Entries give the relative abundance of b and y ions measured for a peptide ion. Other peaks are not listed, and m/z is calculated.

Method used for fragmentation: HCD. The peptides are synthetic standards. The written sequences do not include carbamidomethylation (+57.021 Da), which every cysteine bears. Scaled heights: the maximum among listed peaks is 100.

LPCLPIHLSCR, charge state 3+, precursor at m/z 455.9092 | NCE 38
175.119 15 y1
211.144 13 b2
335.150 6 y2
336.666 62 y5²⁺
371.175 45 b3
393.208 6 y6²⁺
422.182 48 y3
441.734 37 y7²⁺
484.259 5 b4
498.276 7 y8²⁺
535.266 80 y4
578.292 5 y9²⁺
581.312 16 b5
626.818 1 y10²⁺
672.325 62 y5
694.396 1 b6
785.409 18 y6
831.455 1 b7
882.461 100 y7
995.545 11 y8
1155.576 4 y9

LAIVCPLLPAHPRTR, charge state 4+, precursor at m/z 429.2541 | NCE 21
185.128 6 b2
278.828 7 y7³⁺
298.213 2 b3
369.212 1 y6²⁺
386.568 9 y10³⁺
397.281 4 b4
417.738 100 y7²⁺
439.912 4 y11³⁺
474.280 34 y8²⁺
529.320 16 y4
530.822 2 y9²⁺
557.312 12 b5
579.349 25 y10²⁺
654.364 7 b6
659.364 2 y11²⁺
767.448 13 b7

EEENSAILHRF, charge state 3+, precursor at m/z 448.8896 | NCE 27
166.086 22 y1
259.092 2 b2
286.669 6 y4²⁺
322.187 4 y2
343.211 7 y5²⁺
378.729 6 y6²⁺
422.245 15 y7²⁺
459.246 18 y3
479.267 14 y8²⁺
543.788 15 y9²⁺
572.330 100 y4
590.291 2 b10²⁺
685.414 9 y5
756.452 4 y6
843.484 3 y7

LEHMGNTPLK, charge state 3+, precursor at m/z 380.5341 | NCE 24
147.113 49 y1
179.128 21 y3²⁺
190.600 3 b3²⁺
229.652 8 y4²⁺
243.134 7 b2
256.120 1 b4²⁺
260.197 22 y2
284.631 2 b5²⁺
341.652 8 b6²⁺
357.250 100 y3
380.193 36 b3
380.705 4 y7²⁺
392.176 9 b7²⁺
449.234 24 y8²⁺
458.297 18 y4
497.245 3 b9²⁺
511.233 5 b4
513.755 48 y9²⁺
568.255 12 b5
572.340 7 y5
629.362 29 y6
682.298 36 b6
760.402 31 y7
783.345 12 b7
880.398 2 b8

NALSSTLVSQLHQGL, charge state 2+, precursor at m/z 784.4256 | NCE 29
132.102 7 y1
186.087 69 b2
299.171 99 b3
317.182 10 y3
386.203 30 b4
454.241 58 y4
473.235 3 b5
567.325 25 y5
687.367 7 b7
691.886 3 y13²⁺
695.383 15 y6
782.416 100 y7
786.436 4 b8
881.484 63 y8
994.568 46 y9
1095.616 27 y10
1182.648 46 y11
1251.669 11 b12
1269.680 98 y12
1382.764 19 y13

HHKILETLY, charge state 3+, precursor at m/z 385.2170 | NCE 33
138.066 1 b2²⁺
182.081 100 y1
258.656 5 b4²⁺
275.125 53 b2
315.198 6 b5²⁺
379.719 4 b6²⁺
403.220 9 b3
430.243 9 b7²⁺
516.304 11 b4
629.388 10 b5
758.431 4 b6
859.478 3 b7

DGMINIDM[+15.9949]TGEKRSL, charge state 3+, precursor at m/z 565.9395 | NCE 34
132.102 100 y1
173.056 13 b2
219.134 14 y2
304.096 43 b3
375.235 17 y3
469.242 18 y8²⁺
503.330 13 y4
526.756 42 y9²⁺
583.298 38 y10²⁺
640.319 63 y11²⁺
689.394 36 y6
696.861 37 y12²⁺
790.442 22 y7
937.477 18 y8
1052.504 10 y9

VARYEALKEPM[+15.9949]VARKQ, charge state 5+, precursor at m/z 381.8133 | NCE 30
138.089 3 y2²⁺
147.076 18 y1
164.111 2 b3²⁺
171.113 7 b2
251.658 5 y4²⁺
275.171 6 y2
282.494 5 y7³⁺
301.193 8 y5²⁺
327.214 9 b3
368.206 7 y9³⁺
374.710 4 y6²⁺
405.901 6 y10³⁺
423.237 100 y7²⁺
429.580 5 y11³⁺
431.272 18 y3
487.758 13 y8²⁺
490.277 5 b4
492.262 25 b13³⁺
502.310 79 y4
530.793 7 b9²⁺
551.805 44 y9²⁺
601.378 48 y5
608.348 12 y10²⁺
619.320 5 b5
690.357 4 b6
748.413 9 y6
845.466 29 y7
974.509 5 y8

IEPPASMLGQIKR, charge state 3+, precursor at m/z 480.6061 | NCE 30
175.119 17 y1
243.134 18 b2
301.193 2 y5²⁺
303.214 2 y2
416.298 3 y3
423.255 2 y7²⁺
466.771 6 y8²⁺
502.289 7 y9²⁺
544.357 3 y4
550.816 49 y10²⁺
599.342 100 y11²⁺
601.378 12 y5
663.864 2 y12²⁺
714.462 5 y6
845.503 3 y7
932.535 5 y8
1003.572 4 y9
1100.625 5 y10

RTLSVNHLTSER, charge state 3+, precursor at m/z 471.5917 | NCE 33
175.119 25 y1
258.156 1 b2
279.174 1 b5²⁺
304.162 2 y2
336.195 1 b6²⁺
371.240 3 b3
371.696 16 y6²⁺
391.194 10 y3
404.725 34 b7²⁺
428.717 3 y7²⁺
458.272 14 b4
461.267 6 b8²⁺
478.251 1 y8²⁺
492.241 100 y4
511.791 2 b9²⁺
521.767 1 y9²⁺
555.307 1 b10²⁺
557.341 17 b5
578.309 1 y10²⁺
605.325 57 y5
619.828 1 b11²⁺
628.833 1 y11²⁺
671.383 83 b6
742.384 9 y6
808.442 9 b7
856.427 3 y7
1042.528 1 y9